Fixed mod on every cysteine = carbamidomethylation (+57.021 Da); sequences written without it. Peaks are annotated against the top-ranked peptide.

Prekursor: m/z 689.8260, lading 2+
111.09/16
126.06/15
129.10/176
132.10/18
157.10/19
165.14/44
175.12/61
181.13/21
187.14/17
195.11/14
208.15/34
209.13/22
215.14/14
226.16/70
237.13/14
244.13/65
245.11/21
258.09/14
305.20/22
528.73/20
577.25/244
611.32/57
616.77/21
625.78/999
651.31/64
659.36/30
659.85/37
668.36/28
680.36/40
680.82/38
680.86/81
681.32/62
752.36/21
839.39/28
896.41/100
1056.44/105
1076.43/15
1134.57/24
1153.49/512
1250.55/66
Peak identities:
- y1 +R, 175.12
- y5, 651.31
- y6 +T, 752.36
- y7 +S, 839.39
- y8 +G, 896.41
- y9 +C, 1056.44
- y9²⁺, 528.73
- y10 +P, 1153.49
- y10²⁺, 577.25
- y11 +P, 1250.55
- y11²⁺, 625.78
- b2 +KP, 226.16
- y11-H2O²⁺, 616.77
- b2-H2O, 208.15
- b2-NH3, 209.13
- b3-H2O, 305.20
- precursor-H2O²⁺, 680.82
- precursor-NH3²⁺, 681.32
- internal PP, 195.11
- internal PC, 258.09
Suggested sequence: KPPCGSTPYSER, probability 99%
Chemical formula: C58H91N17O20S | Mass error: +2.0 ppm | Bond coverage: 8 of 11 | Protein match: Zinc finger protein 185 (ZNF185, O15231) | Position in protein: 612-623 | Organism: Homo sapiens | Order not shown by the fragments: P8-E11

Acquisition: The sample is from Homo sapiens. Recorded for this sample: material: stimulated saliva; extract: LysC and trypsin digest; method: nano-LC C18 reversed phase, Q Exactive HF, top12 DDA HCD. Proteins were subjected to digestion with trypsin. The spectra were recorded with HCD fragmentation.